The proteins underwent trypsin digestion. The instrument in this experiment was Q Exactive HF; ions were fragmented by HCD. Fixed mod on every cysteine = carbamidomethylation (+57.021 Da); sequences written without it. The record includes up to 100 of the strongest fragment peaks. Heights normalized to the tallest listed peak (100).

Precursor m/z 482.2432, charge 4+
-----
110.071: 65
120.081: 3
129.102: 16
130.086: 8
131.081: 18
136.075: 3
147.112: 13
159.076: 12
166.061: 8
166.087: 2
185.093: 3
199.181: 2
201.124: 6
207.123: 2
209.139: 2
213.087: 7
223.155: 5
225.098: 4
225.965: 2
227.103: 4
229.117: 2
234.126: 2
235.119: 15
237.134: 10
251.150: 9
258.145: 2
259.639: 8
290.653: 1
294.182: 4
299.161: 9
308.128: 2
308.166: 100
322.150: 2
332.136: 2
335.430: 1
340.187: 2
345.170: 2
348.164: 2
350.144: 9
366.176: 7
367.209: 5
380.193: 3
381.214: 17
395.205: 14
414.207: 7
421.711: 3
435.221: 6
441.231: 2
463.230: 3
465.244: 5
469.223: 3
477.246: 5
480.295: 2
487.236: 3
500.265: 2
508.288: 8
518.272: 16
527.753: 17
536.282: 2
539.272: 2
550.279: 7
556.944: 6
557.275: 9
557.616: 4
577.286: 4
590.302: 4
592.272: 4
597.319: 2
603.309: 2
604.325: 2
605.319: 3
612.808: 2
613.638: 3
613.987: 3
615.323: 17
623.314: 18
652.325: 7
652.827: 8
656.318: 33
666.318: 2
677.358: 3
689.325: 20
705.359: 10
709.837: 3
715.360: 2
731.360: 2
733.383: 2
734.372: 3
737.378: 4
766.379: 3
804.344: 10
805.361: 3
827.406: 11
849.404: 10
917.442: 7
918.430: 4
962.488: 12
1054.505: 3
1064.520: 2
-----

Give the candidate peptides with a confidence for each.
SAVHIDPEIHPDPHSFK
Estimated confidence: 99%
Next best: none close

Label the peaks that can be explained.
147.11,y1
294.18,y2
381.21,y3
518.27,y4
259.64,y4(2+)
615.32,y5
308.17,y5(2+)
827.41,y7
414.21,y7(2+)
539.27,y9(2+)
652.33,y11(2+)
435.22,y11(3+)
709.84,y12(2+)
766.38,y13(2+)
556.94,y14(3+)
613.64,y16(3+)
159.08,b2
258.15,b3
395.21,b4
508.29,b5
623.31,b6
849.40,b8
962.49,b9
550.28,b10(2+)
656.32,b12(2+)
129.10,y1-H2O
130.09,y1-NH3
500.27,y4-H2O
597.32,y5-H2O
299.16,y5-H2O(2+)
131.08,a2
367.21,a4
480.30,a5
185.09,DP-CO internal
201.12,ID-CO internal
207.12,HP-CO internal
209.14,VH-CO internal
213.09,DP internal
223.16,HI-CO internal
225.10,HS internal
227.10,PE internal
229.12,ID internal
235.12,HP internal
237.13,VH internal
251.15,HI internal
322.15,PHS internal
340.19,PEI internal
350.14,HPD internal
366.18,HID internal
380.19,EIH internal
463.23,HIDP internal
465.24,VHID internal
477.25,PEIH internal
689.33,PEIHPD internal
110.07,immonium H
120.08,immonium F
557.28,y14(3+) 13C
652.83,y11(2+) 13C

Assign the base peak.
The ion y5(2+) gives the peak at m/z 308.166; it corresponds to the last 5 residues (PHSFK), charge 2+.

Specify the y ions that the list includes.
y1, y2, y3, y4, y5, y7, y9, y11, y12, y13, y14 and y16.